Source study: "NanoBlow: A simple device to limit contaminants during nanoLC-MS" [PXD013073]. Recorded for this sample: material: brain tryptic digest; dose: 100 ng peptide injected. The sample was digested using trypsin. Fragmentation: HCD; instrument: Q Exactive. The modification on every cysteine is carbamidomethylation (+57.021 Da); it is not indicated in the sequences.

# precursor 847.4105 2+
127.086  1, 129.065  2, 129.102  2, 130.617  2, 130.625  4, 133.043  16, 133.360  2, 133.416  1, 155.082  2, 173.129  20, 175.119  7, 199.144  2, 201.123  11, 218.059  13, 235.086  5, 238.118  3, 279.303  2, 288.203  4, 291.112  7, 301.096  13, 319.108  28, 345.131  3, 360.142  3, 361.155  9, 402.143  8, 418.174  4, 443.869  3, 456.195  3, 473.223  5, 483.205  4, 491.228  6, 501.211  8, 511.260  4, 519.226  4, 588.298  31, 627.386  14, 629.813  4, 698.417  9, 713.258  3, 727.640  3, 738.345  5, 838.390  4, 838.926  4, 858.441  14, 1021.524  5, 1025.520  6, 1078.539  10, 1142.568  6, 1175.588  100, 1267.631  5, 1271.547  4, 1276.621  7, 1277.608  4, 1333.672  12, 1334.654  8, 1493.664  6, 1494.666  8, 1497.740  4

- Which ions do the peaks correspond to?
  175.119 [y1 +R]; 288.203 [y2 +L]; 627.386 [y5 +PEI]; 698.417 [y6 +A]; 858.441 [y7 +C]; 1021.524 [y8 +Y]; 511.260 [y8^2+]; 1078.539 [y9 +G]; 1175.588 [y10 +P]; 588.298 [y10^2+]; 1276.621 [y11 +T]; 1333.672 [y12 +G]; 1493.664 [y13 +C]; 201.123 [b2 +TV]; 361.155 [b3 +C]; 418.174 [b4 +G]; 519.226 [b5 +T]; 629.813 [y11-H2O^2+]; 738.345 [y13-H2O^2+]; 501.211 [b5-H2O]; 173.129 [a2]; 491.228 [a5]; 838.390 [precursor-H2O^2+]; 127.086 [int. PG-CO]; 155.082 [int. PG]; 218.059 [int. CG]; 301.096 [int. CGT-H2O]; 319.108 [int. CGT]; 133.043 [imm. C(cam)]; 1494.666 [y13 isotope]

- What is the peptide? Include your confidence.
  TVCGTPGYCAPEILR (0.99)

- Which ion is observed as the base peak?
  The peak at m/z 1175.588 is y10: the last 10 residues (PGYCAPEILR), charge 1+.

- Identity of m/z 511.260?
  The identity of the m/z 511.260 peak is y8^2+: the last 8 residues (YCAPEILR), charge 2+.

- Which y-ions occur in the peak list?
  y1, y2, y5, y6, y7, y8, y9, y10, y11, y12 and y13.